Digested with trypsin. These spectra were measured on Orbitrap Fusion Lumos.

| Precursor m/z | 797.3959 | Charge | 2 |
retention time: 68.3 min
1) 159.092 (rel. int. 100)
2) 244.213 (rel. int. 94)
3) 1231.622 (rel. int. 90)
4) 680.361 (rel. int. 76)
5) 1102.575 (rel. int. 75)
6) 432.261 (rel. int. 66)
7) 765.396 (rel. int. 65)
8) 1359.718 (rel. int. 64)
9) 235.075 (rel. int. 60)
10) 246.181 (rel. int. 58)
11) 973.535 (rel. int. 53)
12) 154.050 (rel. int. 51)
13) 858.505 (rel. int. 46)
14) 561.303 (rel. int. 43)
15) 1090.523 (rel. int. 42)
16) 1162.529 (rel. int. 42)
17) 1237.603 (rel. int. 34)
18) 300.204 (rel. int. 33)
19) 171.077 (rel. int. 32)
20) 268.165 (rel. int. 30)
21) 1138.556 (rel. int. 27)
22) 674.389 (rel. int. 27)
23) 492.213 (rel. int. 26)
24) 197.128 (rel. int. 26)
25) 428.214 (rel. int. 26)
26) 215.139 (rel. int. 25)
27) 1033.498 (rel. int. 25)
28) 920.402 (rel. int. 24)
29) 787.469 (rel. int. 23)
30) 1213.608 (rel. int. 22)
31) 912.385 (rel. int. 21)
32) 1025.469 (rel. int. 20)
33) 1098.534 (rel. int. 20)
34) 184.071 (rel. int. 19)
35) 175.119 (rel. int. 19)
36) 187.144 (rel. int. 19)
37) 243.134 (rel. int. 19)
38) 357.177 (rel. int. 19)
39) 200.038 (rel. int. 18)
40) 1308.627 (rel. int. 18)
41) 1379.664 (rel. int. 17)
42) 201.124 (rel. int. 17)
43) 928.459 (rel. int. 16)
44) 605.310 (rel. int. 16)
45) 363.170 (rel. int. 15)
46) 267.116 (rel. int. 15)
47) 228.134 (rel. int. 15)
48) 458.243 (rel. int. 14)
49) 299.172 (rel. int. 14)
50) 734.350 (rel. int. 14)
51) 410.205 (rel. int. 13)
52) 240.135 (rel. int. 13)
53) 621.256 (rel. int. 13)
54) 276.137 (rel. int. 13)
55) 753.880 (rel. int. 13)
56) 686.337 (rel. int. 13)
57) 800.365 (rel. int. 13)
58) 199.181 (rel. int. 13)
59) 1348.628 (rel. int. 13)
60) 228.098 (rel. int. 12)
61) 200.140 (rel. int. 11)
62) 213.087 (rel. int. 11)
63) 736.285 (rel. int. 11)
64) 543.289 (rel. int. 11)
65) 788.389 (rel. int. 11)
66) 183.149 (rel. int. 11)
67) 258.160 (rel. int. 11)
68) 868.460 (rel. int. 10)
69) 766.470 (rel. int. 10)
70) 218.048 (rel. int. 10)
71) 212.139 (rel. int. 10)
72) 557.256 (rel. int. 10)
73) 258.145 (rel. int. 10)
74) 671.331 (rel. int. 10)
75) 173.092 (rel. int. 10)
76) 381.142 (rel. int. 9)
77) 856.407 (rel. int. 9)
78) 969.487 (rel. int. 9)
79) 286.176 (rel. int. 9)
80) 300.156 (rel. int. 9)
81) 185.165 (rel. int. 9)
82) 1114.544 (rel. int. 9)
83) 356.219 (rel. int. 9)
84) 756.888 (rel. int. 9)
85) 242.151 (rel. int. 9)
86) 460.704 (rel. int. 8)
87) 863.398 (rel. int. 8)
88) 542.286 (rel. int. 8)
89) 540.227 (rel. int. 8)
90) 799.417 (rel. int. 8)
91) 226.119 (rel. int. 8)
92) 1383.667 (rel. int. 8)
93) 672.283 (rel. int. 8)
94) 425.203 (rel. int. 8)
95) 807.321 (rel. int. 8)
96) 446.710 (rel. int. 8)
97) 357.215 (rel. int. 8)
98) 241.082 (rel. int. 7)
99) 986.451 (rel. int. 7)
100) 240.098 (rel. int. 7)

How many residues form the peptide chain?
Peptide length = 13 residues.

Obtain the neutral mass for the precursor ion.
That works out to 1592.777 Da: (m/z − 1.00728) × 2.

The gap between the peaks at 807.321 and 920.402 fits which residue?
Taking the difference yields 113.081, in agreement with leucine or isoleucine (L/I), residue mass 113.084.

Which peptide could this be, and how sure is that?
SM[+15.9949]KEEDALLEWVK
Match confidence: high

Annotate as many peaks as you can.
{"159.092": "imm W", "171.077": "b2-CH4SO", "215.139": "int. LE-CO", "235.075": "b2", "240.135": "int. KE-H2O", "243.134": "int. LE", "246.181": "y2", "258.145": "int. KE", "276.137": "int. M[+15.9949]K", "299.172": "b3-CH4SO", "300.156": "int. DAL", "356.219": "int. LLE", "363.170": "b3", "428.214": "b4-CH4SO", "432.261": "y3", "460.704": "b8^2", "492.213": "b4", "543.289": "y4-H2O", "557.256": "b5-CH4SO", "561.303": "y4", "621.256": "b5", "672.283": "b6-CH4SO", "674.389": "y5", "680.361": "y11^2", "736.285": "b6", "753.880": "y12^2", "765.396": "prec-CH4SO^2", "787.469": "y6", "788.389": "prec-H2O^2", "807.321": "b7", "856.407": "b8-CH4SO", "858.505": "y7", "920.402": "b8", "969.487": "b9-CH4SO", "973.535": "y8", "1098.534": "b10-CH4SO", "1102.575": "y9", "1162.529": "b10", "1213.608": "y10-H2O", "1231.622": "y10", "1359.718": "y11"}